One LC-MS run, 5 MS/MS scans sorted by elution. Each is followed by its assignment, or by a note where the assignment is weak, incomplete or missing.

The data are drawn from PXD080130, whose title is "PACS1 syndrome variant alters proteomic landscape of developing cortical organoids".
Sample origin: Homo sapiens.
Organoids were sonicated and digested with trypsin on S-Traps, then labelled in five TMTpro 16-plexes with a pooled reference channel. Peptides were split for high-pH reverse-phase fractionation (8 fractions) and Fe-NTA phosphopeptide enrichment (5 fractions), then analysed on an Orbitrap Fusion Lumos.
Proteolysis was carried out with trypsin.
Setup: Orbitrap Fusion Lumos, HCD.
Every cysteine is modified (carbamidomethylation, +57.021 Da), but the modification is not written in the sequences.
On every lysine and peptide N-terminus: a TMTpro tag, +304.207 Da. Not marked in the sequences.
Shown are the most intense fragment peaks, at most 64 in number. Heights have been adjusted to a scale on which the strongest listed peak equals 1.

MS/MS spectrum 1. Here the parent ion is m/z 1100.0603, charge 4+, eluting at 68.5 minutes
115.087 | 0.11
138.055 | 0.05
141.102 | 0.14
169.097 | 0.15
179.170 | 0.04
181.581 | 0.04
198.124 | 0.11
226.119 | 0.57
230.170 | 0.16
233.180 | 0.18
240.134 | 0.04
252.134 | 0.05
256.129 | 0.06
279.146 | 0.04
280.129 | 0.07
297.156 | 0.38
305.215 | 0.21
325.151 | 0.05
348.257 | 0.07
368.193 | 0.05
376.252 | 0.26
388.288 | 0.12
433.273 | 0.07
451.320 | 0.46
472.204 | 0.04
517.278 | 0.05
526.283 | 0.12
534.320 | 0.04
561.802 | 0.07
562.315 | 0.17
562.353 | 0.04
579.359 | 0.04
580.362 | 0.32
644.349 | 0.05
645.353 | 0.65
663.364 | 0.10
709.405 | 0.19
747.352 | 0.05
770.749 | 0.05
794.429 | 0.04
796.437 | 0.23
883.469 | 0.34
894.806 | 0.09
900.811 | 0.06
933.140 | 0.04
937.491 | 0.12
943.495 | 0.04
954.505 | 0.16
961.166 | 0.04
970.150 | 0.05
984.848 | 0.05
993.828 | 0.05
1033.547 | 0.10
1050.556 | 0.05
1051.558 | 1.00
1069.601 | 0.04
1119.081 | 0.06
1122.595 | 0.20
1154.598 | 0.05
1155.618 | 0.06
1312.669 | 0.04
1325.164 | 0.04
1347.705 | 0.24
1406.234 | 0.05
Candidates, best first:
1. AGETPS[+79.9663]EEKKGEGDAATEQAAPQAPASSEEK (confidence 70%)
2. AGET[+79.9663]PSEEKKGEGDAATEQAAPQAPASSEEK (confidence 25%)
These differ only in where the modification sits.
From protein: Neuromodulin (GAP43, P17677) | Organism: Homo sapiens
Fragment annotation for the leading candidate:
115.087 | 0.11 = n/a
138.055 | 0.05 = n/a
141.102 | 0.14 = int(AP-CO)
169.097 | 0.15 = int(AP)
179.170 | 0.04 = n/a
181.581 | 0.04 = n/a
198.124 | 0.11 = int(PQ-CO)
226.119 | 0.57 = int(PQ)
230.170 | 0.16 = n/a
233.180 | 0.18 = n/a
240.134 | 0.04 = int(AAP)
252.134 | 0.05 = n/a
256.129 | 0.06 = int(PAS)
279.146 | 0.04 = n/a
280.129 | 0.07 = n/a
297.156 | 0.38 = int(APQ)
305.215 | 0.21 = intact tag
325.151 | 0.05 = n/a
348.257 | 0.07 = a(1)
368.193 | 0.05 = int(QAAP)
376.252 | 0.26 = b(1)
388.288 | 0.12 = n/a
433.273 | 0.07 = b(2)
451.320 | 0.46 = y(1)
472.204 | 0.04 = int(PASSE)
517.278 | 0.05 = y(7)-H2O++
526.283 | 0.12 = y(7)++
534.320 | 0.04 = a(3)
561.802 | 0.07 = y(8)++
562.315 | 0.17 = b(3)
562.353 | 0.04 = y(2)-H2O
579.359 | 0.04 = n/a
580.362 | 0.32 = y(2)
644.349 | 0.05 = n/a
645.353 | 0.65 = b(4)-H2O
663.364 | 0.10 = b(4)
709.405 | 0.19 = y(3)
747.352 | 0.05 = n/a
770.749 | 0.05 = n/a
794.429 | 0.04 = n/a
796.437 | 0.23 = y(4)
883.469 | 0.34 = y(5)
894.806 | 0.09 = n/a
900.811 | 0.06 = n/a
933.140 | 0.04 = n/a
937.491 | 0.12 = n/a
943.495 | 0.04 = n/a
954.505 | 0.16 = y(6)
961.166 | 0.04 = n/a
970.150 | 0.05 = b(19)+++
984.848 | 0.05 = n/a
993.828 | 0.05 = b(20)+++
1033.547 | 0.10 = y(7)-H2O
1050.556 | 0.05 = n/a
1051.558 | 1.00 = y(7)
1069.601 | 0.04 = b(12)-H3PO4++
1119.081 | 0.06 = n/a
1122.595 | 0.20 = y(8)
1154.598 | 0.05 = n/a
1155.618 | 0.06 = b(14)-H3PO4++
1312.669 | 0.04 = n/a
1325.164 | 0.04 = n/a
1347.705 | 0.24 = y(10)
1406.234 | 0.05 = n/a

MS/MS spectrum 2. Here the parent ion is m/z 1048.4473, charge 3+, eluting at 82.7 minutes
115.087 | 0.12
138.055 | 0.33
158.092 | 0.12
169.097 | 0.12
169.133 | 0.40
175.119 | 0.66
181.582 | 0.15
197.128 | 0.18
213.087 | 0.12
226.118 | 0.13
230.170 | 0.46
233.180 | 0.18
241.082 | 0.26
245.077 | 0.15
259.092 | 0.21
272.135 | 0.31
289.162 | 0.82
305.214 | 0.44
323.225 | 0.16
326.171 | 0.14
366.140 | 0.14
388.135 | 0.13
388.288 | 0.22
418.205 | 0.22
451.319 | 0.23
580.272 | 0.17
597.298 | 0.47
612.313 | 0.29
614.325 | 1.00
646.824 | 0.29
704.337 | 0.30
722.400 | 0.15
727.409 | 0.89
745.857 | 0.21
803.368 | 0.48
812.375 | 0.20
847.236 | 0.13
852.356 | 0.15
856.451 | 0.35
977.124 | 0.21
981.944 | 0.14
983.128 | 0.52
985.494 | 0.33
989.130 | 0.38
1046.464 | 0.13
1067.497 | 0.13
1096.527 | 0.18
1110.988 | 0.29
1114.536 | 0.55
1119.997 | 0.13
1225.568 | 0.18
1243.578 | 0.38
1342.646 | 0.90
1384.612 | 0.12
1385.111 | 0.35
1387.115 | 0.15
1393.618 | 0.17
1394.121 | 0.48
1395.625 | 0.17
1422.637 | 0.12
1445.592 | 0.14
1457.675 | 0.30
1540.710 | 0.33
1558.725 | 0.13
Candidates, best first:
1. SQTTTERDS[+79.9663]DT[+79.9663]DVEEEELPVENR (confidence 80%)
2. SQTTT[+79.9663]ERDSDT[+79.9663]DVEEEELPVENR (confidence 10%)
These differ only in where the modification sits.
From protein: Mediator of DNA damage checkpoint protein 1 (MDC1, Q14676) | Organism: Homo sapiens
Fragment annotation for the leading candidate:
115.087 | 0.12 = n/a
138.055 | 0.33 = n/a
158.092 | 0.12 = y(1)-NH3
169.097 | 0.12 = n/a
169.133 | 0.40 = int(PV-CO)
175.119 | 0.66 = y(1)
181.582 | 0.15 = n/a
197.128 | 0.18 = int(PV)
213.087 | 0.12 = n/a
226.118 | 0.13 = n/a
230.170 | 0.46 = n/a
233.180 | 0.18 = n/a
241.082 | 0.26 = int(EE-H2O)
245.077 | 0.15 = n/a
259.092 | 0.21 = int(EE)
272.135 | 0.31 = y(2)-NH3
289.162 | 0.82 = y(2)
305.214 | 0.44 = intact tag
323.225 | 0.16 = n/a
326.171 | 0.14 = int(PVE)
366.140 | 0.14 = n/a
388.135 | 0.13 = int(EEE)
388.288 | 0.22 = n/a
418.205 | 0.22 = y(3)
451.319 | 0.23 = n/a
580.272 | 0.17 = n/a
597.298 | 0.47 = y(5)-NH3
612.313 | 0.29 = b(8)++
614.325 | 1.00 = y(5)
646.824 | 0.29 = b(9)-H3PO4++
704.337 | 0.30 = b(10)-H3PO4++
722.400 | 0.15 = b(4)
727.409 | 0.89 = y(6)
745.857 | 0.21 = n/a
803.368 | 0.48 = n/a
812.375 | 0.20 = n/a
847.236 | 0.13 = n/a
852.356 | 0.15 = b(12)-H3PO4++
856.451 | 0.35 = y(7)
977.124 | 0.21 = n/a
981.944 | 0.14 = n/a
983.128 | 0.52 = n/a
985.494 | 0.33 = y(8)
989.130 | 0.38 = n/a
1046.464 | 0.13 = n/a
1067.497 | 0.13 = n/a
1096.527 | 0.18 = y(9)-H2O
1110.988 | 0.29 = n/a
1114.536 | 0.55 = y(9)
1119.997 | 0.13 = n/a
1225.568 | 0.18 = y(10)-H2O
1243.578 | 0.38 = y(10)
1342.646 | 0.90 = y(11)
1384.612 | 0.12 = n/a
1385.111 | 0.35 = n/a
1387.115 | 0.15 = n/a
1393.618 | 0.17 = n/a
1394.121 | 0.48 = n/a
1395.625 | 0.17 = n/a
1422.637 | 0.12 = n/a
1445.592 | 0.14 = n/a
1457.675 | 0.30 = y(12)
1540.710 | 0.33 = y(13)-H3PO4
1558.725 | 0.13 = n/a

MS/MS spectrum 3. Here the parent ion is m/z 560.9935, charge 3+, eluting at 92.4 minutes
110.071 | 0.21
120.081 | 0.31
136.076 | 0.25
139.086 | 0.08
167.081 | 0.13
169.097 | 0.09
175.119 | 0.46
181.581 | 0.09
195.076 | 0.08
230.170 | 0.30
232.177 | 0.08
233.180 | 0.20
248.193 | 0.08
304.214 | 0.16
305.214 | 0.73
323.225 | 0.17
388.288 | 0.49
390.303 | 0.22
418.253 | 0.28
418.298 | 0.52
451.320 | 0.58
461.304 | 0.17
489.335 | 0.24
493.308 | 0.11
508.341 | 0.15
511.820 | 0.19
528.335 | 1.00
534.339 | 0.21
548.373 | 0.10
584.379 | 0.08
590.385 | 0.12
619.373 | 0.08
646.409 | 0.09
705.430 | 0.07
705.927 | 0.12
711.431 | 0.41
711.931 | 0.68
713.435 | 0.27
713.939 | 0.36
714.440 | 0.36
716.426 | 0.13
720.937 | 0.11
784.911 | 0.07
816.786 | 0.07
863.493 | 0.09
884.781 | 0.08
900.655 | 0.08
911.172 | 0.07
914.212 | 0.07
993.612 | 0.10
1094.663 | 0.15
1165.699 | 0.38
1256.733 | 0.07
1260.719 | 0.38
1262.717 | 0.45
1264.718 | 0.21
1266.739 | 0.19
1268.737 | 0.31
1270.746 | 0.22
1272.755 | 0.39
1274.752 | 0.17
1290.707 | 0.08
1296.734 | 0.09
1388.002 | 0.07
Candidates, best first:
1. IATGS[+79.9663]FLKR (confidence 98%)
Calculated monoisotopic mass: 1679.9621 Da | From protein: Bifunctional phosphoribosylaminoimidazole carboxylase/phosphoribosylaminoimidazole succinocarboxamide synthetase (PAICS, P22234) | Organism: Homo sapiens
Fragment annotation:
110.071 | 0.21 = n/a
120.081 | 0.31 = Imm-F
136.076 | 0.25 = n/a
139.086 | 0.08 = n/a
167.081 | 0.13 = n/a
169.097 | 0.09 = n/a
175.119 | 0.46 = y(1)
181.581 | 0.09 = n/a
195.076 | 0.08 = n/a
230.170 | 0.30 = n/a
232.177 | 0.08 = n/a
233.180 | 0.20 = n/a
248.193 | 0.08 = n/a
304.214 | 0.16 = y(2)++
305.214 | 0.73 = intact tag
323.225 | 0.17 = n/a
388.288 | 0.49 = n/a
390.303 | 0.22 = a(1)
418.253 | 0.28 = n/a
418.298 | 0.52 = b(1)
451.320 | 0.58 = n/a
461.304 | 0.17 = n/a
489.335 | 0.24 = b(2)
493.308 | 0.11 = n/a
508.341 | 0.15 = n/a
511.820 | 0.19 = n/a
528.335 | 1.00 = prec-H3PO4+++
534.339 | 0.21 = n/a
548.373 | 0.10 = n/a
584.379 | 0.08 = n/a
590.385 | 0.12 = b(3)
619.373 | 0.08 = n/a
646.409 | 0.09 = n/a
705.430 | 0.07 = n/a
705.927 | 0.12 = n/a
711.431 | 0.41 = n/a
711.931 | 0.68 = n/a
713.435 | 0.27 = n/a
713.939 | 0.36 = n/a
714.440 | 0.36 = n/a
716.426 | 0.13 = b(5)-H3PO4
720.937 | 0.11 = n/a
784.911 | 0.07 = n/a
816.786 | 0.07 = n/a
863.493 | 0.09 = b(6)-H3PO4
884.781 | 0.08 = n/a
900.655 | 0.08 = n/a
911.172 | 0.07 = n/a
914.212 | 0.07 = n/a
993.612 | 0.10 = y(6)-H3PO4
1094.663 | 0.15 = y(7)-H3PO4
1165.699 | 0.38 = y(8)-H3PO4
1256.733 | 0.07 = n/a
1260.719 | 0.38 = n/a
1262.717 | 0.45 = n/a
1264.718 | 0.21 = n/a
1266.739 | 0.19 = n/a
1268.737 | 0.31 = n/a
1270.746 | 0.22 = n/a
1272.755 | 0.39 = n/a
1274.752 | 0.17 = n/a
1290.707 | 0.08 = n/a
1296.734 | 0.09 = n/a
1388.002 | 0.07 = n/a

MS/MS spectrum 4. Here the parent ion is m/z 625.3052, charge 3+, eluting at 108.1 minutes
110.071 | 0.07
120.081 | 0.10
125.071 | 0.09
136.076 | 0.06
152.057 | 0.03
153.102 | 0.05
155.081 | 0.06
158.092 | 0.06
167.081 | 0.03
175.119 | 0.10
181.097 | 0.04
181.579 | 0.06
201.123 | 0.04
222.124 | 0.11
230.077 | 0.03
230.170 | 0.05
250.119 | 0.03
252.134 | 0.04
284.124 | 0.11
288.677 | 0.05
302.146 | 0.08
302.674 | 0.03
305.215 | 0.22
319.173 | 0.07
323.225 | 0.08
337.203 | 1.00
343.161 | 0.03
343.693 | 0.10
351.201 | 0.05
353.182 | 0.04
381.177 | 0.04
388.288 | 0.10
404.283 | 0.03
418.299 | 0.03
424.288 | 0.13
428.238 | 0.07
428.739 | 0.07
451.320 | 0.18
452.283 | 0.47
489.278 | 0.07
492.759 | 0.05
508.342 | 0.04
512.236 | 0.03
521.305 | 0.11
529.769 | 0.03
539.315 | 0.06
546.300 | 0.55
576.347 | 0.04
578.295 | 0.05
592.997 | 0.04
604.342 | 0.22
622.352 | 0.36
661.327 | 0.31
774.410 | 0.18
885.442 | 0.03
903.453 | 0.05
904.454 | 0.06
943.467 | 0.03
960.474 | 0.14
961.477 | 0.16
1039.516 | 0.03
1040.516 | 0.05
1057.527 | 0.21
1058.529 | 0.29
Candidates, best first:
1. FST[+79.9663]PPGELDGGISGR (confidence 98%)
Calculated monoisotopic mass: 1872.8943 Da | From protein: BCL11 transcription factor A (BCL11A, Q9H165) | Organism: Homo sapiens
Fragment annotation:
110.071 | 0.07 = n/a
120.081 | 0.10 = Imm-F
125.071 | 0.09 = n/a
136.076 | 0.06 = n/a
152.057 | 0.03 = n/a
153.102 | 0.05 = n/a
155.081 | 0.06 = int(PG)
158.092 | 0.06 = y(1)-NH3
167.081 | 0.03 = n/a
175.119 | 0.10 = y(1)
181.097 | 0.04 = n/a
181.579 | 0.06 = n/a
201.123 | 0.04 = int(IS)
222.124 | 0.11 = n/a
230.077 | 0.03 = int(DGG)
230.170 | 0.05 = n/a
250.119 | 0.03 = n/a
252.134 | 0.04 = int(PPG)
284.124 | 0.11 = int(PGE)
288.677 | 0.05 = n/a
302.146 | 0.08 = y(3)-NH3
302.674 | 0.03 = n/a
305.215 | 0.22 = intact tag
319.173 | 0.07 = y(3)
323.225 | 0.08 = n/a
337.203 | 1.00 = n/a
343.161 | 0.03 = int(LDGG)
343.693 | 0.10 = n/a
351.201 | 0.05 = n/a
353.182 | 0.04 = n/a
381.177 | 0.04 = int(PPGE)
388.288 | 0.10 = n/a
404.283 | 0.03 = n/a
418.299 | 0.03 = n/a
424.288 | 0.13 = a(1)
428.238 | 0.07 = n/a
428.739 | 0.07 = n/a
451.320 | 0.18 = n/a
452.283 | 0.47 = b(1)
489.278 | 0.07 = y(5)
492.759 | 0.05 = n/a
508.342 | 0.04 = n/a
512.236 | 0.03 = int(PGELD)
521.305 | 0.11 = b(2)-H2O
529.769 | 0.03 = n/a
539.315 | 0.06 = b(2)
546.300 | 0.55 = y(6)
576.347 | 0.04 = n/a
578.295 | 0.05 = n/a
592.997 | 0.04 = n/a
604.342 | 0.22 = n/a
622.352 | 0.36 = b(3)-H3PO4
661.327 | 0.31 = y(7)
774.410 | 0.18 = y(8)
885.442 | 0.03 = y(9)-H2O
903.453 | 0.05 = y(9)
904.454 | 0.06 = y(9) 13C
943.467 | 0.03 = n/a
960.474 | 0.14 = y(10)
961.477 | 0.16 = y(10) 13C
1039.516 | 0.03 = y(11)-H2O
1040.516 | 0.05 = n/a
1057.527 | 0.21 = y(11)
1058.529 | 0.29 = n/a

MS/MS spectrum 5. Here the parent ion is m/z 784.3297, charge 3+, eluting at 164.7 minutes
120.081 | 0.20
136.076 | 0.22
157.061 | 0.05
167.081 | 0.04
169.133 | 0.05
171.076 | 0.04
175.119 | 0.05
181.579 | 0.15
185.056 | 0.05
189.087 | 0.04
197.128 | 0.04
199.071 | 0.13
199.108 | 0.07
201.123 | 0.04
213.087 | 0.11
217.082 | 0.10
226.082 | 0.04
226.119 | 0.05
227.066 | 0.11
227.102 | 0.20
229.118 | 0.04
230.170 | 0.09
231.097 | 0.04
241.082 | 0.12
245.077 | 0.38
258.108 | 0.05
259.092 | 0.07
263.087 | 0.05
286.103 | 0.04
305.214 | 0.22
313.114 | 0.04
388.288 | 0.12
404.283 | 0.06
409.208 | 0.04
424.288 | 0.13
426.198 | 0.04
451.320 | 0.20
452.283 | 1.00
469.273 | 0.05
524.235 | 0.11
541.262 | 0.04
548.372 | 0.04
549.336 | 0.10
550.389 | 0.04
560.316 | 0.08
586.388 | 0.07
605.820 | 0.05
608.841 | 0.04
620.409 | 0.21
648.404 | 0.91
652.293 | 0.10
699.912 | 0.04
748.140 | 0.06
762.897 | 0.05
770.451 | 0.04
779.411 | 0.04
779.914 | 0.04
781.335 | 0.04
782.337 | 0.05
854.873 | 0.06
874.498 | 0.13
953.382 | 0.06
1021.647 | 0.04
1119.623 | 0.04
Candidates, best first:
1. FPVPELS[+79.9663]DQEGDSSSEED (confidence 25%)
2. FPVPELSDQEGDS[+79.9663]SSEED (confidence 20%)
3. FPVPELSDQEGDSS[+79.9663]SEED (confidence 20%)
4. FPVPELSDQEGDSSS[+79.9663]EED (confidence 20%)
These differ only in where the modification sits.
From protein: Protein pelota homolog (PELO, Q9BRX2) | Organism: Homo sapiens
Fragment annotation for the leading candidate:
120.081 | 0.20 = Imm-F
136.076 | 0.22 = n/a
157.061 | 0.05 = n/a
167.081 | 0.04 = n/a
169.133 | 0.05 = int(PV-CO)
171.076 | 0.04 = n/a
175.119 | 0.05 = n/a
181.579 | 0.15 = n/a
185.056 | 0.05 = n/a
189.087 | 0.04 = int(SE-CO)
197.128 | 0.04 = int(PV)
199.071 | 0.13 = int(SE-H2O)
199.108 | 0.07 = int(PE-CO)
201.123 | 0.04 = n/a
213.087 | 0.11 = n/a
217.082 | 0.10 = int(SE)
226.082 | 0.04 = n/a
226.119 | 0.05 = n/a
227.066 | 0.11 = n/a
227.102 | 0.20 = int(PE)
229.118 | 0.04 = n/a
230.170 | 0.09 = n/a
231.097 | 0.04 = int(EE-CO)
241.082 | 0.12 = int(EE-H2O)
245.077 | 0.38 = y(2)-H2O
258.108 | 0.05 = int(QE)
259.092 | 0.07 = int(EE)
263.087 | 0.05 = y(2)
286.103 | 0.04 = n/a
305.214 | 0.22 = intact tag
313.114 | 0.04 = n/a
388.288 | 0.12 = n/a
404.283 | 0.06 = n/a
409.208 | 0.04 = n/a
424.288 | 0.13 = a(1)
426.198 | 0.04 = n/a
451.320 | 0.20 = n/a
452.283 | 1.00 = b(1)
469.273 | 0.05 = n/a
524.235 | 0.11 = n/a
541.262 | 0.04 = n/a
548.372 | 0.04 = n/a
549.336 | 0.10 = b(2)
550.389 | 0.04 = n/a
560.316 | 0.08 = n/a
586.388 | 0.07 = n/a
605.820 | 0.05 = n/a
608.841 | 0.04 = n/a
620.409 | 0.21 = a(3)
648.404 | 0.91 = b(3)
652.293 | 0.10 = n/a
699.912 | 0.04 = n/a
748.140 | 0.06 = n/a
762.897 | 0.05 = n/a
770.451 | 0.04 = n/a
779.411 | 0.04 = n/a
779.914 | 0.04 = n/a
781.335 | 0.04 = n/a
782.337 | 0.05 = n/a
854.873 | 0.06 = n/a
874.498 | 0.13 = b(5)
953.382 | 0.06 = n/a
1021.647 | 0.04 = n/a
1119.623 | 0.04 = n/a